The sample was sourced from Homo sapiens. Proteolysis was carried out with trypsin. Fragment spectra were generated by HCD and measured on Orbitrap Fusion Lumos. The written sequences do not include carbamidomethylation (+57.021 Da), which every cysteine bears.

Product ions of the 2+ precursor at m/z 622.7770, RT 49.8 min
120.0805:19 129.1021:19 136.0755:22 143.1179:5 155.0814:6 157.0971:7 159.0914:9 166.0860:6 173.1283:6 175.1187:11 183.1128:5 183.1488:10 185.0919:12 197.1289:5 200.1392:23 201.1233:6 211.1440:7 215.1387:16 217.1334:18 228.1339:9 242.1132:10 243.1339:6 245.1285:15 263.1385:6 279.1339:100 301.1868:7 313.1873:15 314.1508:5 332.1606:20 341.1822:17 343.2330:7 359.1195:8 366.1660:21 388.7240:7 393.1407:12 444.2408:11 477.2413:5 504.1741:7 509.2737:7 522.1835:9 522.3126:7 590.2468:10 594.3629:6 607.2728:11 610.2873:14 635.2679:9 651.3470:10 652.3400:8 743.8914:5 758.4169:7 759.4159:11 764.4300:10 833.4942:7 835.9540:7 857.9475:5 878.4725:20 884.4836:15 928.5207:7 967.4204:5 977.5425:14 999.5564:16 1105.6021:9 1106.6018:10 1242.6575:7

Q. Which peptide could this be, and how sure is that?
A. YGGDEIPFSPY
Estimated confidence: confident

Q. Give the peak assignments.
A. 120.0805 is immonium F | 136.0755 is immonium Y | 279.1339 is y2+ | 314.1508 is internal-PFS-H2O | 332.1606 is internal-PFS | 359.1195 is internal-GGDE | 366.1660 is y3+ | 393.1407 is b4+ | 504.1741 is b5-H2O+ | 522.1835 is b5+ | 607.2728 is a6+ | 610.2873 is y5+ | 635.2679 is b6+

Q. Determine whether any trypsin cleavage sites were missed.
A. Missed sites: 0.

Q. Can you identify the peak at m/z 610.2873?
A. m/z 610.2873 is y5+: the last 5 residues (PFSPY), charge 1+.

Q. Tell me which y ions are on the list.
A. y2, y3 and y5.